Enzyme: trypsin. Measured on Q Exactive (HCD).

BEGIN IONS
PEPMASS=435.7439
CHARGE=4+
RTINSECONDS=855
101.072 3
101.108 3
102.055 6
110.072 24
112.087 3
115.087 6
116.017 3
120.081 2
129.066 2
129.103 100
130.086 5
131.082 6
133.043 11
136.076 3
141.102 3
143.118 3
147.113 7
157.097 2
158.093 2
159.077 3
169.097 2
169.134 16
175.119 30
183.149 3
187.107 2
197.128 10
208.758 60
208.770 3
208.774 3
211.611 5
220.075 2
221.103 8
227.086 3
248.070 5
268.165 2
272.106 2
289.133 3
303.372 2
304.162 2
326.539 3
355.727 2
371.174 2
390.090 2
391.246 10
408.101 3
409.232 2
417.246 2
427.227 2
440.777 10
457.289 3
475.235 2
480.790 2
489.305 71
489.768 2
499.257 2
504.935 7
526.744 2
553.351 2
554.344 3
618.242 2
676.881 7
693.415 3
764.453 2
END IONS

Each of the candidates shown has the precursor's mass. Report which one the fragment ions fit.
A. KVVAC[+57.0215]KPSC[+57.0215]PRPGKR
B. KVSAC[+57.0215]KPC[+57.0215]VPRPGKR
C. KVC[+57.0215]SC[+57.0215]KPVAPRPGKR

Choice C, KVC[+57.0215]SC[+57.0215]KPVAPRPGKR. b and y ions with a match: 4 for A, 4 for B and 11 for C.

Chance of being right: 99%
Peak assignments: 101.108 a1 | 112.087 immonium R-NH3 | 133.043 immonium C(cam) | 158.093 y1-NH3 | 175.119 y1 | 268.165 int PVA | 326.539 y9(3+) | 355.727 y6(2+) | 371.174 b3-NH3 | 390.090 int C[+57.0215]SC[+57.0215]-H2O | 391.246 y7(2+) | 408.101 int C[+57.0215]SC[+57.0215] | 440.777 y8(2+) | 457.289 y4 | 475.235 b4 | 480.790 y9-NH3(2+) | 489.305 y9(2+) | 504.935 y13(3+) | 553.351 y10(2+) | 618.242 b5-NH3 | 676.881 y12(2+) | 693.415 y6-NH3 | 764.453 y7-NH3